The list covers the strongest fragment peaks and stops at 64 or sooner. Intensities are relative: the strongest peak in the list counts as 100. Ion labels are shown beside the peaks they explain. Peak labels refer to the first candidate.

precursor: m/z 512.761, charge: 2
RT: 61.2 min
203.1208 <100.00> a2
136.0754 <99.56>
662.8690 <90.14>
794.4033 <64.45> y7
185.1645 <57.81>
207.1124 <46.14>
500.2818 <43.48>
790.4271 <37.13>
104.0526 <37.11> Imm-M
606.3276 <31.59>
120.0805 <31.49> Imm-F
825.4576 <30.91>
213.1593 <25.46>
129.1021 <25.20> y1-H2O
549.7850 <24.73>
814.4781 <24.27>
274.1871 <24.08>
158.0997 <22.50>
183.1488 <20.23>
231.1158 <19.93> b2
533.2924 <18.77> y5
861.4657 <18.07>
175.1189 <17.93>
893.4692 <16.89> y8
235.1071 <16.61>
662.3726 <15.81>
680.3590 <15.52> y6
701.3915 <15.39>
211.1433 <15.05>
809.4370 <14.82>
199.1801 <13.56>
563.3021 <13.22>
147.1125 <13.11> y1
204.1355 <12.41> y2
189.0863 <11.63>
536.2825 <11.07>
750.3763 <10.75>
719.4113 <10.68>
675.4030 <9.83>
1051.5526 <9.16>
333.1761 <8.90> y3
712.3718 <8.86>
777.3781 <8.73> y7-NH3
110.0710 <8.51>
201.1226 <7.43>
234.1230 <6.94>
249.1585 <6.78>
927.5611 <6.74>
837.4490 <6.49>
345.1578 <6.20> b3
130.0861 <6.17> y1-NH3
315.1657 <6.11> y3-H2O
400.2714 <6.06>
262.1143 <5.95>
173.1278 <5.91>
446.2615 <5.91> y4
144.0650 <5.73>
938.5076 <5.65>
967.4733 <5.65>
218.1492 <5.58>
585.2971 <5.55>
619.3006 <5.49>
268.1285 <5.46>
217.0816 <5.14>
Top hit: MVNFSLEGK
How sure: firm, 99%
Intensity explained: 31%
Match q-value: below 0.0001
Precursor neutral mass: 1023.507 Da
Order not shown by the fragments: none

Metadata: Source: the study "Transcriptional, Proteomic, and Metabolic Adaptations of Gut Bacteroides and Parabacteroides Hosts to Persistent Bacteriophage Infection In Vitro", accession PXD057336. The digestion used trypsin. Mass spectrometer Orbitrap Exploris 480, fragmentation HCD.